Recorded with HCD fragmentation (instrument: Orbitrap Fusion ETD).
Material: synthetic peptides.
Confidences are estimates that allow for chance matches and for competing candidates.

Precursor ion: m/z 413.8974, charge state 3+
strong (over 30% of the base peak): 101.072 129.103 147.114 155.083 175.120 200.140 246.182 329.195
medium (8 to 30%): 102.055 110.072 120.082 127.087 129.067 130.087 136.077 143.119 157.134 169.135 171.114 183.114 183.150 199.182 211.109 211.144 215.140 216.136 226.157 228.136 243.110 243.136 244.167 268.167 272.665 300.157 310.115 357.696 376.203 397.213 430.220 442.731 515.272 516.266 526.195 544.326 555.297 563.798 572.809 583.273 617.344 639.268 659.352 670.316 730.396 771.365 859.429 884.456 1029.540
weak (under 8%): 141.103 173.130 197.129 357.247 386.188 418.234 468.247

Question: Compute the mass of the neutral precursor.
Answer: 1238.670 Da, found by subtracting 1.00728 from the m/z and multiplying the difference by 3.

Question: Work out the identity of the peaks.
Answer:
y(1) +R	175.120
y(3) +PG	329.195
y(5) +SK	544.326
y(5)(2+)	272.665
y(6) +D	659.352
y(7) +A	730.396
y(8) +E	859.429
y(8)(2+)	430.220
y(10) +GL	1029.540
y(10)(2+)	515.272
y(11)(2+) +P	563.798
y(11)(3+)	376.203
b(2) +LP	211.144
b(3) +G	268.167
a(2)	183.150
GLE internal	300.157
PGLE internal	397.213
PGLEA internal	468.247
PGLEAD internal	583.273
imm. E	102.055

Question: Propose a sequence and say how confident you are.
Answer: LPGLEADSKPGR
Assignment confidence: 0.99